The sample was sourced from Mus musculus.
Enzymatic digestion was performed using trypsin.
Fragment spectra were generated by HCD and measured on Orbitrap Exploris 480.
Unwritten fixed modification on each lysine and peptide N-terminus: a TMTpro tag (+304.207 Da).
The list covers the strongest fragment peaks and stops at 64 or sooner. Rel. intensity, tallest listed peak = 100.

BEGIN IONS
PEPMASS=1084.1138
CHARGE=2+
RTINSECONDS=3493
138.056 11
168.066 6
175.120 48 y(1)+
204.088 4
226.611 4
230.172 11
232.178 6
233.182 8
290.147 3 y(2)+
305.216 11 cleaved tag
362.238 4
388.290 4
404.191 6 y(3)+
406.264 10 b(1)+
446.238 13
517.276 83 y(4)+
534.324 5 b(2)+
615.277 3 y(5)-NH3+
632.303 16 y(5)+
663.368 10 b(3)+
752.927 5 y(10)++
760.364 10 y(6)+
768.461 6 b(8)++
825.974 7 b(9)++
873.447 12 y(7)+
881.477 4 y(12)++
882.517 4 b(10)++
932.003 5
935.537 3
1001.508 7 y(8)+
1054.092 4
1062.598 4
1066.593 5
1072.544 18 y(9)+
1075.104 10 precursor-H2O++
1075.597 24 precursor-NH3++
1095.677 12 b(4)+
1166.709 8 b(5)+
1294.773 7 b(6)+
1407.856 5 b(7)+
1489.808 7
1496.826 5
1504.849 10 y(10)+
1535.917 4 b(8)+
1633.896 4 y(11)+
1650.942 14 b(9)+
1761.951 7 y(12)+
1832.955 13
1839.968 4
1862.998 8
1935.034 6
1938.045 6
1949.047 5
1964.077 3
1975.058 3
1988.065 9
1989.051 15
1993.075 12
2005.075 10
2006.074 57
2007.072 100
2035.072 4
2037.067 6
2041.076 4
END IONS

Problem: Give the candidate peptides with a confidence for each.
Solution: TQEKAQLQDLNDR
Estimated confidence: confident

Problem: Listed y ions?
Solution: y1, y2, y3, y4, y5, y6, y7, y8, y9, y10, y11 and y12.

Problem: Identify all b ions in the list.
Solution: b1, b2, b3, b4, b5, b6, b7, b8, b9 and b10.